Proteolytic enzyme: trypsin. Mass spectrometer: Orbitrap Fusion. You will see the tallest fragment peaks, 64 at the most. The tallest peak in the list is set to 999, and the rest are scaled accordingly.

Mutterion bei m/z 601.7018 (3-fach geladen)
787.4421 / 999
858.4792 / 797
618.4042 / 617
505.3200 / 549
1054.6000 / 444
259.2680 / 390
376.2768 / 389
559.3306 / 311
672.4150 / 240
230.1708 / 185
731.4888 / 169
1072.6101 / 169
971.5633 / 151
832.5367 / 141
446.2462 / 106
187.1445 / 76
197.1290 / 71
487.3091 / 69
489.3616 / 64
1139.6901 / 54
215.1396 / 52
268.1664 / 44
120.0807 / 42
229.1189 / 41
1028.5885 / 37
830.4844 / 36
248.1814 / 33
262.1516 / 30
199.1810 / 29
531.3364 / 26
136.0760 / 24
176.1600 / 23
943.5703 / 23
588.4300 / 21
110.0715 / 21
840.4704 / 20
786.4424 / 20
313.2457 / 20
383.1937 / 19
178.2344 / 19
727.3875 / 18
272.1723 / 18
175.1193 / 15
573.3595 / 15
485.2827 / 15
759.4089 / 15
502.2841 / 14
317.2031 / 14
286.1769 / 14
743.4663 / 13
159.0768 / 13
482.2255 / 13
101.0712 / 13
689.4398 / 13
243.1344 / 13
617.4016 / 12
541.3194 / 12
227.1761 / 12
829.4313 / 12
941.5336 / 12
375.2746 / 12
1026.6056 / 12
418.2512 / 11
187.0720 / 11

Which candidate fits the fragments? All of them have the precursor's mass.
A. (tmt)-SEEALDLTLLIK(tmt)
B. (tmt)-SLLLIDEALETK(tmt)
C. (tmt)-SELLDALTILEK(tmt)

Option C, (tmt)-SELLDALTILEK(tmt). b and y ion matches: 5 for A, 2 for B and 13 for C.

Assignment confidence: 99%
Peaks accounted for: 159.08 [internal-DA-CO], 187.07 [internal-DA], 187.14 [internal-LT-CO], 197.13 [internal-LT-H2O], 199.18 [internal-LL-CO], 215.14 [internal-LT], 227.18 [internal-LL], 229.12 [internal-LD], 230.17 [tag ion], 243.13 [internal-EL], 268.17 [internal-ALT-H2O], 286.18 [internal-ALT], 317.20 [b1], 376.28 [y1], 418.25 [a2], 446.25 [b2], 487.31 [y2-H2O], 505.32 [y2], 531.34 [a3], 541.32 [b3-H2O], 559.33 [b3], 618.40 [y3], 672.42 [b4], 731.49 [y4], 787.44 [b5], 830.48 [a6], 832.54 [y5], 840.47 [b6-H2O], 858.48 [b6], 943.57 [a7], 971.56 [b7], 1054.60 [b8-H2O], 1072.61 [b8]